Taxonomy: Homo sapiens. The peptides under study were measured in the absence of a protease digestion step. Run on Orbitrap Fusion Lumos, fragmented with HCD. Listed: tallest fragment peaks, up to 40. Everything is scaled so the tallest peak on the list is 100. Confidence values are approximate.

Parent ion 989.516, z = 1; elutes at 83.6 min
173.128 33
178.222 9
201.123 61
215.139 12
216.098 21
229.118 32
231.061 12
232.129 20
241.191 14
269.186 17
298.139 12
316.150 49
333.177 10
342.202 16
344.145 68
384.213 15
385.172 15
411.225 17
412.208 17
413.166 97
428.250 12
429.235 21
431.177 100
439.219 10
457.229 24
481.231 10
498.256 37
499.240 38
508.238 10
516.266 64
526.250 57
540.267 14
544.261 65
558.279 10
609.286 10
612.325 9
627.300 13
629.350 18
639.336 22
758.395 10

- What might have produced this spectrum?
  SLDDLLTNV
Match confidence: very high

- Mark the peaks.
  173.13 a2, 201.12 b2, 215.14 int LT, 216.10 int TN, 229.12 int LD, 231.06 int DD, 232.13 y2, 316.15 b3, 333.18 y3, 342.20 int DLL, 344.15 int LDD, 413.17 b4-H2O, 428.25 y4-H2O, 429.24 y4-NH3, 431.18 b4, 457.23 int LDDL, 516.27 a5, 526.25 b5-H2O, 544.26 b5, 639.34 b6-H2O, 758.40 b7

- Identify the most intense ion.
  The signal at m/z 431.177 corresponds to b4, namely the first 4 residues (SLDD), charge 1+.

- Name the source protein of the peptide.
  Epoxide hydrolase 1 (EPHX1, P07099), residues 350 to 358.

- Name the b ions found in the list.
  b2, b3, b4, b5 and b7.